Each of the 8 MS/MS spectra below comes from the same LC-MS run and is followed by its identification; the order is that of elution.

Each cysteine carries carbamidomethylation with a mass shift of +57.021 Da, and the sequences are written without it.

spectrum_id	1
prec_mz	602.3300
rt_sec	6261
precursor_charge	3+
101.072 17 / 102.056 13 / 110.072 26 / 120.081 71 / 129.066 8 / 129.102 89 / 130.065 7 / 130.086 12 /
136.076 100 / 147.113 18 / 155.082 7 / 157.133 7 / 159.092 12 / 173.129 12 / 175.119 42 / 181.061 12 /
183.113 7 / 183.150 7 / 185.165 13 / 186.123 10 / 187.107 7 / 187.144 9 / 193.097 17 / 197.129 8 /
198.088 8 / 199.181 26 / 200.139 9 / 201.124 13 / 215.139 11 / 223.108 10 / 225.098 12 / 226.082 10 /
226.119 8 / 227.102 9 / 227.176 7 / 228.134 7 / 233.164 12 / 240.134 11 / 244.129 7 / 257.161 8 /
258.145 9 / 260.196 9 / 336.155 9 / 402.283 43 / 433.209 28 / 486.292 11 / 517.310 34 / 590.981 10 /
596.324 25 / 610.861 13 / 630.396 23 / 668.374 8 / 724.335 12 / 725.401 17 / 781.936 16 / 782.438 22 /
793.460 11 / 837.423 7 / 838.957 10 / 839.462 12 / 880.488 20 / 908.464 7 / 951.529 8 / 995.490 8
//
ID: QNLNDRLASYLDKVR, very strong, 99%
Annotation:
m/z 101.072: a1
m/z 136.076: immonium Y
m/z 175.119: y1
m/z 200.139: internal NL-CO
m/z 225.098: b2-H2O
m/z 226.082: b2-NH3
m/z 228.134: internal NL
m/z 244.129: internal DK
m/z 257.161: y2-NH3
m/z 402.283: y3
m/z 517.310: y4
m/z 596.324: precursor-H2O+++
m/z 610.861: y10++
m/z 630.396: y5
m/z 668.374: y11++
m/z 724.335: b6-NH3
m/z 725.401: y12++
m/z 781.936: y13++
m/z 782.438: y13++ isotope
m/z 793.460: y6
m/z 837.423: b7-NH3
m/z 838.957: y14++
m/z 839.462: y14++ isotope
m/z 880.488: y7
m/z 908.464: b8-NH3
m/z 951.529: y8
m/z 995.490: b9-NH3

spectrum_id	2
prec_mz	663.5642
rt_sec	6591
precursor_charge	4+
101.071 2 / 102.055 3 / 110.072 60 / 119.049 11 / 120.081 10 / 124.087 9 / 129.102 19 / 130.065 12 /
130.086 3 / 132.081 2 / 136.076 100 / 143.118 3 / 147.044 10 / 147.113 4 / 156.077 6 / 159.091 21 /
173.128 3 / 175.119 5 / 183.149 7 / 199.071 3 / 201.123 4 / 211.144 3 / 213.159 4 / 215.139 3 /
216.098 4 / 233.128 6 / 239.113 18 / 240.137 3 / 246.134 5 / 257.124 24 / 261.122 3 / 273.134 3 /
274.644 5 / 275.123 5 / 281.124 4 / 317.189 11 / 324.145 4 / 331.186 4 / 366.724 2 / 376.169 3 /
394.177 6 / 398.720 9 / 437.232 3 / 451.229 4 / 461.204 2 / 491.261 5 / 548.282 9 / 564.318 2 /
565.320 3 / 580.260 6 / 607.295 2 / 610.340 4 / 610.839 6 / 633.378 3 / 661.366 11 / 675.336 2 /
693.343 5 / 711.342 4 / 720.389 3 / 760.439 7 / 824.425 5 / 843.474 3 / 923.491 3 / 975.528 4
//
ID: YPIEHGIITNWDDM[+15.9949]EKIWHHT, strong, 90%
Annotation:
m/z 102.055: y1-H2O
m/z 110.072: immonium H
m/z 136.076: immonium Y
m/z 159.091: immonium W
m/z 183.149: internal PI-CO
m/z 211.144: internal PI
m/z 215.139: internal IT
m/z 216.098: internal TN
m/z 233.128: a2
m/z 239.113: y2-H2O
m/z 257.124: y2
m/z 261.122: b2
m/z 275.123: internal HH
m/z 324.145: internal WH
m/z 376.169: y3-H2O
m/z 394.177: y3
m/z 461.204: internal WHH
m/z 565.320: internal KIWH
m/z 580.260: y4
m/z 675.336: y5-H2O
m/z 693.343: y5
m/z 711.342: b12-H2O++
m/z 923.491: b8

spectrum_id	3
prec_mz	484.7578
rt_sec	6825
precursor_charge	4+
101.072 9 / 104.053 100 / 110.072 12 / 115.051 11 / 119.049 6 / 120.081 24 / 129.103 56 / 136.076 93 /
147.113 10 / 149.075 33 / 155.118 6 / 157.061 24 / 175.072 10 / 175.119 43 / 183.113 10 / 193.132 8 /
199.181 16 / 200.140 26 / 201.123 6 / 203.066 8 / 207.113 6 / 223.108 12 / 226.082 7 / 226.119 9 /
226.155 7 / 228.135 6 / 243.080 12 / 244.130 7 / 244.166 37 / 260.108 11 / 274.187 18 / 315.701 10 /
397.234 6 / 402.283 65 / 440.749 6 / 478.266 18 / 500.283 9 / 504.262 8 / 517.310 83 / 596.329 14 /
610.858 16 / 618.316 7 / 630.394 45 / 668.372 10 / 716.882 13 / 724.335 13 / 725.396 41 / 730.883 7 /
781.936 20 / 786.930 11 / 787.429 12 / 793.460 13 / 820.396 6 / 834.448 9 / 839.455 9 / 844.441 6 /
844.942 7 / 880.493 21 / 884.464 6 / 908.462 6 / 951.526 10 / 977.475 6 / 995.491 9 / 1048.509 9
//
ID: MQNLNDRLASYLDKVR, very strong, 99%
Annotation:
m/z 101.072: immonium Q
m/z 104.053: immonium M
m/z 136.076: immonium Y
m/z 175.119: y1
m/z 193.132: y3-NH3++
m/z 200.140: internal NL-CO
m/z 228.135: internal NL
m/z 243.080: b2-NH3
m/z 244.130: internal DK
m/z 260.108: b2
m/z 274.187: y2
m/z 315.701: y5++
m/z 397.234: y6++
m/z 402.283: y3
m/z 440.749: y7++
m/z 500.283: y4-NH3
m/z 517.310: y4
m/z 610.858: y10++
m/z 630.394: y5
m/z 668.372: y11++
m/z 716.882: y12-NH3++
m/z 725.396: y12++
m/z 781.936: y13++
m/z 793.460: y6
m/z 880.493: y7
m/z 951.526: y8

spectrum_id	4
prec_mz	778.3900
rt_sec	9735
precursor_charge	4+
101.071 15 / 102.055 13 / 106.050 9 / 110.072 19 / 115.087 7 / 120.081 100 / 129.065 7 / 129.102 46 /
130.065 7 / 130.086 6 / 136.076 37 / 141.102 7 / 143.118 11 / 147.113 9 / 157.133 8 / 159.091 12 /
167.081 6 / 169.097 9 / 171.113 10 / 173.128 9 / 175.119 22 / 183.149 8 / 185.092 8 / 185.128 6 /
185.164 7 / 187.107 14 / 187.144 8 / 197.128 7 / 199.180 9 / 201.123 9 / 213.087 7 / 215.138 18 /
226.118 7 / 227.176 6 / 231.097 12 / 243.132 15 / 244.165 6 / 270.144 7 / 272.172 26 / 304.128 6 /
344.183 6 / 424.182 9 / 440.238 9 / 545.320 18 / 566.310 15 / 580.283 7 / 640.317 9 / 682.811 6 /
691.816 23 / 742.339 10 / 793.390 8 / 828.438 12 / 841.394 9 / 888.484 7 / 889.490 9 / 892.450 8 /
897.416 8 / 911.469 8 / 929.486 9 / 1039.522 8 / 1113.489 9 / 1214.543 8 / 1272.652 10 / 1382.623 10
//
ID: IRFQPGETLTEILETPATSEQEAEHQR, strong, 90%
Annotation:
m/z 101.071: immonium Q
m/z 102.055: immonium E
m/z 110.072: immonium H
m/z 120.081: immonium F
m/z 175.119: y1
m/z 270.144: internal TPA
m/z 344.183: internal ETL
m/z 440.238: y3
m/z 545.320: b4
m/z 640.317: y5
m/z 682.811: y12-H2O++
m/z 691.816: y12++
m/z 742.339: y13++
m/z 828.438: b7
m/z 897.416: y7
m/z 911.469: b8-H2O
m/z 929.486: b8
m/z 1113.489: y9
m/z 1214.543: y10
m/z 1272.652: b11
m/z 1382.623: y12

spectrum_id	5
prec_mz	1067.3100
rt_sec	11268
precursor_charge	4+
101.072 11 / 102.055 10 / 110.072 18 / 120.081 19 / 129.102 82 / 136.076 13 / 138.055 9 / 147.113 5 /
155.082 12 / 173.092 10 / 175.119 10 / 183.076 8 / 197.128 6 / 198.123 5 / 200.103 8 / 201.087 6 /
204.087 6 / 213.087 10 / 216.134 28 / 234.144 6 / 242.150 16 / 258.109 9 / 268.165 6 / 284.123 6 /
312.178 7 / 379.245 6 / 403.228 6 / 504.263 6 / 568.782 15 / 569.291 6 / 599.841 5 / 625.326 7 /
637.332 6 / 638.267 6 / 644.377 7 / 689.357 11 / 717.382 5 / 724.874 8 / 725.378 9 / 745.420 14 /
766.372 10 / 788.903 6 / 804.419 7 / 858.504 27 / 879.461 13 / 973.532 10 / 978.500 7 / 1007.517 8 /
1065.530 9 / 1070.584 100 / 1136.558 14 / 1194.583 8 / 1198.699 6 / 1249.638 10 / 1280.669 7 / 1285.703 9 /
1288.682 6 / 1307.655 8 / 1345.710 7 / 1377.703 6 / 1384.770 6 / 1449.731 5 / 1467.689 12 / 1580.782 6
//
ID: KLHEEEIQELQAQIQEQHVQIDVDVSKPDLTAALRDV at M+1, strong, 90%
Annotation:
m/z 101.072: immonium Q
m/z 102.055: immonium E
m/z 110.072: immonium H
m/z 155.082: internal TA-H2O
m/z 173.092: internal TA
m/z 198.123: internal SK-H2O
m/z 200.103: internal QA
m/z 213.087: internal PD
m/z 216.134: internal SK
m/z 242.150: internal IQ
m/z 258.109: internal QE
m/z 379.245: b3
m/z 504.263: b8++
m/z 568.782: b9++
m/z 569.291: internal PDLTAA
m/z 599.841: y11++
m/z 625.326: b10++
m/z 637.332: b5
m/z 644.377: y6
m/z 689.357: b11++
m/z 724.874: b12++
m/z 725.378: b12++ isotope
m/z 745.420: y7
m/z 766.372: b6
m/z 788.903: b13++
m/z 858.504: y8
m/z 879.461: b7
m/z 973.532: y9
m/z 1007.517: b8
m/z 1070.584: y10
m/z 1136.558: b9
m/z 1249.638: b10
m/z 1285.703: y12
m/z 1288.682: y23++
m/z 1377.703: b11
m/z 1384.770: y13

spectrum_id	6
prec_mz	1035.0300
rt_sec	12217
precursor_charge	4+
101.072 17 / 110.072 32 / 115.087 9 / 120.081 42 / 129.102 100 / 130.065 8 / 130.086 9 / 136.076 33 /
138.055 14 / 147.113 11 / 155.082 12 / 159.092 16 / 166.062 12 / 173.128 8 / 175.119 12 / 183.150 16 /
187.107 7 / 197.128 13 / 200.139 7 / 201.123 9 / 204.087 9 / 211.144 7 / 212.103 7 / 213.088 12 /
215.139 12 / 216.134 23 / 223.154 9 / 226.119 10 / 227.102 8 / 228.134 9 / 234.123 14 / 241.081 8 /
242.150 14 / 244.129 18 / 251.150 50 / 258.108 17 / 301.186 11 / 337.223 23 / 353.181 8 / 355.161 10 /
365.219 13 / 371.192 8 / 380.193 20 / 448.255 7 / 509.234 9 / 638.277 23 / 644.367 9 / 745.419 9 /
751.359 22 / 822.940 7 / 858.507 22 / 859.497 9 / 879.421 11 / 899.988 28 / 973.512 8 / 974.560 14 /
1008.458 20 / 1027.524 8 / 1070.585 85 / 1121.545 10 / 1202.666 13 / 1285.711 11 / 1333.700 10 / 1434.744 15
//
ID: LHEEEIQELQAQIQEQHVQIDVDVSKPDLTAALRDV, strong, 90%
Annotation:
m/z 101.072: immonium Q
m/z 110.072: immonium H
m/z 223.154: a2
m/z 226.119: internal TAA-H2O
m/z 244.129: internal TAA
m/z 251.150: b2
m/z 353.181: internal EIQ-H2O
m/z 371.192: internal EIQ
m/z 380.193: b3
m/z 509.234: b4
m/z 638.277: b5
m/z 644.367: y6
m/z 745.419: y7
m/z 751.359: b6
m/z 858.507: y8
m/z 879.421: b7
m/z 1008.458: b8
m/z 1070.585: y10
m/z 1121.545: b9
m/z 1285.711: y12

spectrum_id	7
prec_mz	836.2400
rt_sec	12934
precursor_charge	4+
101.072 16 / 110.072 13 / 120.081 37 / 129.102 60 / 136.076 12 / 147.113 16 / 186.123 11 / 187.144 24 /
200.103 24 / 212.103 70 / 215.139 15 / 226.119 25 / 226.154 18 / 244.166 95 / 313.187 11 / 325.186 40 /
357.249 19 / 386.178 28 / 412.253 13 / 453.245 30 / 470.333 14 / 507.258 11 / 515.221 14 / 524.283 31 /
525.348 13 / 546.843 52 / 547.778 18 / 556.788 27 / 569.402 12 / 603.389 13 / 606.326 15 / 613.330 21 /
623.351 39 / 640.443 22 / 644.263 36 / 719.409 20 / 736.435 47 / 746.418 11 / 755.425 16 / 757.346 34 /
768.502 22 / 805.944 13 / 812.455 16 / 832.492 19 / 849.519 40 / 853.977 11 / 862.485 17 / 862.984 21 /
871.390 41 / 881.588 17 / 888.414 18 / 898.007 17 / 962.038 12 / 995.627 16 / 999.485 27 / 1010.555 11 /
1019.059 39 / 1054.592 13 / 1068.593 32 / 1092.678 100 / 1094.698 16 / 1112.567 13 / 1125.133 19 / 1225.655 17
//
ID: RNDEELNKLLGKVTIAQGGVLPNIQAVLLPK at M+1, strong, 90%
Annotation:
m/z 101.072: immonium Q
m/z 129.102: y1-H2O
m/z 147.113: y1
m/z 186.123: internal GK
m/z 187.144: internal TI-CO
m/z 200.103: internal AQ
m/z 212.103: internal PN
m/z 215.139: internal TI
m/z 226.154: y2-H2O
m/z 244.166: y2
m/z 313.187: internal IAQ
m/z 325.186: internal LPN
m/z 357.249: y3
m/z 386.178: b3
m/z 412.253: internal IQAV
m/z 453.245: internal PNIQ
m/z 470.333: y4
m/z 515.221: b4
m/z 524.283: internal PNIQA
m/z 546.843: y10++
m/z 547.778: b9-H2O++
m/z 556.788: b9++
m/z 569.402: y5
m/z 603.389: y11++
m/z 613.330: b10++
m/z 623.351: internal PNIQAV
m/z 640.443: y6
m/z 644.263: b5
m/z 746.418: b13-H2O++
m/z 755.425: b13++
m/z 757.346: b6
m/z 768.502: y7
m/z 805.944: b14++
m/z 853.977: b15-NH3++
m/z 862.485: b15++
m/z 862.984: b15++ isotope
m/z 871.390: b7
m/z 881.588: y8
m/z 898.007: b16++
m/z 962.038: b17++
m/z 995.627: y9
m/z 999.485: b8
m/z 1019.059: b19++
m/z 1068.593: b20++
m/z 1092.678: y10
m/z 1112.567: b9
m/z 1125.133: b21++
m/z 1225.655: b10

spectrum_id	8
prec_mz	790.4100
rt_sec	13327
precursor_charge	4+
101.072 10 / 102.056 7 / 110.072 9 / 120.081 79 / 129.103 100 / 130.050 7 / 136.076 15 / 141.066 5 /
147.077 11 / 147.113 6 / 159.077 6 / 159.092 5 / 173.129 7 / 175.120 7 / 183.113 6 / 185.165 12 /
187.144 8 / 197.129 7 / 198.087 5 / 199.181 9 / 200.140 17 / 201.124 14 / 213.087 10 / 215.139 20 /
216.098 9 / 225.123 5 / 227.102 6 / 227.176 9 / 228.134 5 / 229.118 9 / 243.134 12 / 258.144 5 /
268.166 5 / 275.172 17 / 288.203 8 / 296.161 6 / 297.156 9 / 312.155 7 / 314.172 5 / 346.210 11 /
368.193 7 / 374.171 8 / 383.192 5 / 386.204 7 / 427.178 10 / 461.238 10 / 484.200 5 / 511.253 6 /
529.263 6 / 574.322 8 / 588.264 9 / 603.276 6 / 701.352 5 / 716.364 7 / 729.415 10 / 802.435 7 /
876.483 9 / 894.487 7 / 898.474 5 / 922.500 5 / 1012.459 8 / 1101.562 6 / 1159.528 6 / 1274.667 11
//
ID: ELASQPDVDGFLVGGASLKPEFVDIIN[+0.9840]AKQ, strong, 90%
Annotation:
m/z 101.072: immonium Q
m/z 102.056: a1
m/z 120.081: immonium F
m/z 130.050: y1-NH3
m/z 147.077: y1
m/z 198.087: internal GAS-H2O
m/z 215.139: a2
m/z 216.098: internal GAS
m/z 225.123: b2-H2O
m/z 243.134: b2
m/z 258.144: y2-NH3
m/z 275.172: y2
m/z 296.161: b3-H2O
m/z 312.155: internal PDV
m/z 314.172: b3
m/z 346.210: y3
m/z 374.171: internal PEF
m/z 383.192: b4-H2O
m/z 461.238: y4
m/z 511.253: b5-H2O
m/z 529.263: b5
m/z 574.322: y5
m/z 588.264: internal PEFVD
m/z 701.352: internal PEFVDI
m/z 802.435: y7
m/z 894.487: y17++
m/z 1012.459: b10
m/z 1159.528: b11
m/z 1274.667: y11

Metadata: Sample species: Homo sapiens. Recorded for this sample: material: peripheral blood mononuclear cells; treatment: inflammatory stimulation plus dexamethasone; extract: cytoplasmic proteins. MS/MS fragmentation: HCD.